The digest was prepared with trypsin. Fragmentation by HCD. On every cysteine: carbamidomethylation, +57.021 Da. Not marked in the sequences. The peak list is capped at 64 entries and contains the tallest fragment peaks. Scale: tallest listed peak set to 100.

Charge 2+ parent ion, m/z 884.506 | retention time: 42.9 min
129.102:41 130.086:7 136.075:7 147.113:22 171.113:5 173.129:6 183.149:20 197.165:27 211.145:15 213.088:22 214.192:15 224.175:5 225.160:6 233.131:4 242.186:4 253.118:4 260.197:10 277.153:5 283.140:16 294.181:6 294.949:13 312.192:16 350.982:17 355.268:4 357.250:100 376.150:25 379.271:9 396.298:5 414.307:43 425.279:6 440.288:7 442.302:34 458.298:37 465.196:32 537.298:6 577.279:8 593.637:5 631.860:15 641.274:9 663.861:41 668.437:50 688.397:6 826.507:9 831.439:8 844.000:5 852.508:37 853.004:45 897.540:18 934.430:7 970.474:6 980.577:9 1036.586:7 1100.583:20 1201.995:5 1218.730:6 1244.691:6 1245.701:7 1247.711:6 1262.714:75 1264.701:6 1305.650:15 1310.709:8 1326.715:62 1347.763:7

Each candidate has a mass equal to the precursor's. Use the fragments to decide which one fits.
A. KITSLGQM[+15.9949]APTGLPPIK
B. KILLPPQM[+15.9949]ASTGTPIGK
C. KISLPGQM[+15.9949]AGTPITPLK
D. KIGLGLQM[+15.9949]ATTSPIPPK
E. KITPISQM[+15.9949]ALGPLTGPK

KISLPGQM[+15.9949]AGTPITPLK, option C. For the b and y ions, the match counts are 4 for A, 3 for B, 13 for C, 2 for D and 3 for E.

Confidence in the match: confident
Explained peaks:
y3: 357.250
y13-CH4SO: 1262.714
y13: 1326.715
y6: 668.437
precursor-CH4SO 2+ isotope: 853.004
a4: 414.307
y1-H2O: 129.102
y13 2+: 663.861
precursor-CH4SO 2+: 852.508
y4: 458.298
b4: 442.302
y1: 147.113
int LP-CO: 183.149
b11: 1100.583
y9: 897.540
b3-NH3: 312.192
int PGQ: 283.140
a2: 214.192
y13-CH4SO 2+: 631.860
int LP: 211.145
y2: 260.197
y10-CH4SO: 980.577
y8: 826.507
b13: 1310.709
b14-CH4SO: 1347.763
b11-CH4SO: 1036.586
y4-H2O: 440.288
y1-NH3: 130.086
b4-NH3: 425.279
b2-NH3: 225.160
b2-H2O: 224.175
b2: 242.186